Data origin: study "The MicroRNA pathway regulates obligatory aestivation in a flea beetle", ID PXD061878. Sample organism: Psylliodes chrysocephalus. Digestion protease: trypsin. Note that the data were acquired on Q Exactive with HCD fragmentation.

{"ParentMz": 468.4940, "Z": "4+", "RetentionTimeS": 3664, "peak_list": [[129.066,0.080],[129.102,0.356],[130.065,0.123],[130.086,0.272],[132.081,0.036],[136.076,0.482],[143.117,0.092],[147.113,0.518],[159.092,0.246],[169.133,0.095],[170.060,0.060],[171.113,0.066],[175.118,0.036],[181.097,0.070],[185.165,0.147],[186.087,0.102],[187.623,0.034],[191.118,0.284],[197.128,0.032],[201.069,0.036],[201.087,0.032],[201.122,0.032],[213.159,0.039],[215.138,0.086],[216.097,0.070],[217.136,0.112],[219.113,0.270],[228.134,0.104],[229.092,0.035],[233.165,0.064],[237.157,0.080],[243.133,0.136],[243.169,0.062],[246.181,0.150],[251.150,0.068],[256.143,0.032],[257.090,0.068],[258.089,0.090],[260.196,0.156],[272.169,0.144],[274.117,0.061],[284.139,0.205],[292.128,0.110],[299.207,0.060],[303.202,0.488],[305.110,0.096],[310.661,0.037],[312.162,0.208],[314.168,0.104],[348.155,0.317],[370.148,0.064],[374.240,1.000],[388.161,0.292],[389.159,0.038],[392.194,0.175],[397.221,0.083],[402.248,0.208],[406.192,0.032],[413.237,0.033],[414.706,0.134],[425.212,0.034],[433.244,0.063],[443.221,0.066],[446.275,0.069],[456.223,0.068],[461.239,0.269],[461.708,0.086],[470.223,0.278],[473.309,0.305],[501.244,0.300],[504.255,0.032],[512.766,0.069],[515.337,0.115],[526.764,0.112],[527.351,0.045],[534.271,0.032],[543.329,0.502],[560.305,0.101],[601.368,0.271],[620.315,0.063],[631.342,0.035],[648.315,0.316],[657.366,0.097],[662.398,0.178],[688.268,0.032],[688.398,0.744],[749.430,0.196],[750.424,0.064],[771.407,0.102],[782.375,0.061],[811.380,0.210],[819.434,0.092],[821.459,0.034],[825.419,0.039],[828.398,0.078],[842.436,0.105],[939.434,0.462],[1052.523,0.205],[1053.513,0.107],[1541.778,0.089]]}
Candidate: SYHIFYQIMSGAVAGVK (99%)
Molecular formula: C87H131N21O23S | Calculated mass: 1869.9447 Da | Share of listed intensity explained: 52% | Protein match: Myosin heavy chain, muscle (PSYICH_LOCUS1747, A0A9P0CBR1) | Observed mass: 1869.947 Da | Residues whose order the peaks leave open: S1-H3, G11-A12
Peak identities:
- y1, 147.113
- y2, 246.181
- y3, 303.202
- y4, 374.240
- y4^2+, 187.623
- y5, 473.309
- y5^2+, 237.157
- y7, 601.368
- y8, 688.398
- y9, 819.434
- b3, 388.161
- b4, 501.244
- b5, 648.315
- b6, 811.380
- b6^2+, 406.192
- b7, 939.434
- b7^2+, 470.223
- b8, 1052.523
- b8^2+, 526.764
- y1-H2O, 129.102
- y1-NH3, 130.086
- b3-H2O, 370.148
- b7-NH3^2+, 461.708
- a5, 620.315
- internal-GA, 129.066
- internal-AV-CO, 143.117
- internal-AV, 171.113
- internal-SGA, 216.097
- internal-GAV, 228.134
- internal-HI, 251.150
- internal-YQ, 292.128
- Y immonium, 136.076
Apparently also in the isolation window: FAELVANNPWLK (3+, m/z 467.92): b2 219.113, y2 260.196, b3 348.155, y3 446.275, b4 461.239, y4 543.329, b5 560.305, b6 631.342